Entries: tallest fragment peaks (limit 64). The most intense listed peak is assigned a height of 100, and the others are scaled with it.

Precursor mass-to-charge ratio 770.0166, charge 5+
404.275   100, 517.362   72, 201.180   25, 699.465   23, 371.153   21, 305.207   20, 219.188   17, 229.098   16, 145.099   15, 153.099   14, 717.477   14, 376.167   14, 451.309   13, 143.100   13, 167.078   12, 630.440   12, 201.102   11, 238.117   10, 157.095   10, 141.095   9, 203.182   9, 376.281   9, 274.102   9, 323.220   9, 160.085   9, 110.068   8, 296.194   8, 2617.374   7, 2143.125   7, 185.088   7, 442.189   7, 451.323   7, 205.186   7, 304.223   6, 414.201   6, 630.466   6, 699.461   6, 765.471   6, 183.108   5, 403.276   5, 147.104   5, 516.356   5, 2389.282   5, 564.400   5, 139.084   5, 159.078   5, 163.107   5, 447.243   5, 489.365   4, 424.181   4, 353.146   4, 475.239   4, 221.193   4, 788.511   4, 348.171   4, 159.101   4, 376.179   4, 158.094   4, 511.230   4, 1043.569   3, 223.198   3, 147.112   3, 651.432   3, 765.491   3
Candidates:
1. [iTRAQ8plex]-VIISAPSADAPMFVMGVNHEK[iTRAQ8plex]YDNSLK[iTRAQ8plex] (0.99)
Mods: an iTRAQ 8-plex tag on the N-terminus, an iTRAQ 8-plex tag on K21 and an iTRAQ 8-plex tag on K27; Formula: C151[13C]21H277N42[15N]3O49S2; Mass error: -4.1 ppm; Intensity explained: 54%; Bonds covered: 13 of 26; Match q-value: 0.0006; Measured neutral mass: 3845.047 Da
Ions assigned:
451.32: y1
564.40: y2
651.43: y3
765.47: y4
1043.57: y6
2143.13: y13
2389.28: y15
2617.37: y17
404.28: b1
517.36: b2
630.44: b3
717.48: b4
788.51: b5
699.47: b4-H2O
376.28: a1
489.37: a2
157.10: internal-GV
229.10: internal-PM
274.10: internal-SAD
371.15: internal-PSAD
376.17: internal-PMF
442.19: internal-PSADA
110.07: imm(H)

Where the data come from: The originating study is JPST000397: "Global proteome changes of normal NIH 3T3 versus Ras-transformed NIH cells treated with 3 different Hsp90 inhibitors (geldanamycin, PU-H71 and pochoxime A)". The sample comes from Mus musculus. Recorded for this sample: material: cultured fibroblast cells; time: 24 h treatment; medium: DMEM with 10% fetal bovine serum; mixed in run: normal NIH-3T3 and Ras-transformed NIH-3T3 cells treated with vehicle (DMSO), geldanamycin, PU-H71 or pochoxime A. Peptides were produced with trypsin as the protease. MS used: TripleTOF 5600.